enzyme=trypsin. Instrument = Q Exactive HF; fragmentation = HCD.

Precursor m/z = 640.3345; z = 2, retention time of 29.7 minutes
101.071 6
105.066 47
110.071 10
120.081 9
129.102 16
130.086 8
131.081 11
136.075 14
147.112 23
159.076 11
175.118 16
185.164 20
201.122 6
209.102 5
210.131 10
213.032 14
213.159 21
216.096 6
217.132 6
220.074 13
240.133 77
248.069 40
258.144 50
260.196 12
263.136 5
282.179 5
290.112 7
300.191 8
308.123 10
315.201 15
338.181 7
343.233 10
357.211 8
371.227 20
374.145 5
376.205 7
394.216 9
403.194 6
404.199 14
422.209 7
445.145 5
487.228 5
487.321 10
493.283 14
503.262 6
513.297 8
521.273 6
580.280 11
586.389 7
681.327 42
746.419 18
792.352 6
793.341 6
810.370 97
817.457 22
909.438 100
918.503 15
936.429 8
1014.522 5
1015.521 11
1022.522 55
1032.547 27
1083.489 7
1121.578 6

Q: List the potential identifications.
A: {"ASVLVETNQYR": 0.99}

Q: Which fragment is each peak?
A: y7 at 909.44, y6 at 810.37, b3-H2O at 240.13, y8 at 1022.52, b3 at 258.14, y5 at 681.33, int VL at 213.16, b4 at 371.23, int VL-CO at 185.16, y1 at 175.12, imm(Y) at 136.08, y4 at 580.28, b2 at 159.08, a2 at 131.08, a4 at 343.23, int SVL at 300.19, y2 at 338.18, int TN at 216.10, y6-NH3 at 793.34, y6-H2O at 792.35, imm(Q) at 101.07, int SVL-H2O at 282.18